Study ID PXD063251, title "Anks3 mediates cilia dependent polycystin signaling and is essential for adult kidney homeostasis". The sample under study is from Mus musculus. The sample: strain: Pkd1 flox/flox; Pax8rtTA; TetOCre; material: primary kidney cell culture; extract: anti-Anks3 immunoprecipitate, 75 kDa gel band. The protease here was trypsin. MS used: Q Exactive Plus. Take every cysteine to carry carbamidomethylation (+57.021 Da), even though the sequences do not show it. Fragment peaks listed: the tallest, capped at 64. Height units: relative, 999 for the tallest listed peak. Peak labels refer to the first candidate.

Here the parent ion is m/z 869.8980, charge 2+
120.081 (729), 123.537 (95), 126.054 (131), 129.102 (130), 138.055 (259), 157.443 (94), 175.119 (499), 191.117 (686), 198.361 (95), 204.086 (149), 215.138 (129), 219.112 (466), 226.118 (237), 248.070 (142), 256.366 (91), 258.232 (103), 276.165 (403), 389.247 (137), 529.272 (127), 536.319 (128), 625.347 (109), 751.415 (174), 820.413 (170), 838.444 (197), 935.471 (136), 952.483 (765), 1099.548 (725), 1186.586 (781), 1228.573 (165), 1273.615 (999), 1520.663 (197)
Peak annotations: y_11 1273.615, y_10 1186.586, y_8 952.483, Imm-F 120.081, y_9 1099.548, a_2 191.117, y_1 175.119, b_2 219.112, y_2 276.165, y_7 838.444, y_13 1520.663, y_6 751.415, internal SC 248.070, y_3 389.247, y_8-NH3 935.471, internal LT 215.138, y_4 536.319
Plausible peptides:
* AFSCSSFNSNTFLTR [99%]
Chemical formula: C75H111N21O25S | Theoretical neutral mass: 1737.7781 Da | Mass error: +1.9 ppm | Bonds covered: 11 of 14 | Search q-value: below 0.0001 | Protein match: Ran GTPase-activating protein 1 (Rangap1, P46061) | Position in protein: 503-517 | Species: Mus musculus | Order taken from the database: A1-F2, S3-C4, N10-T11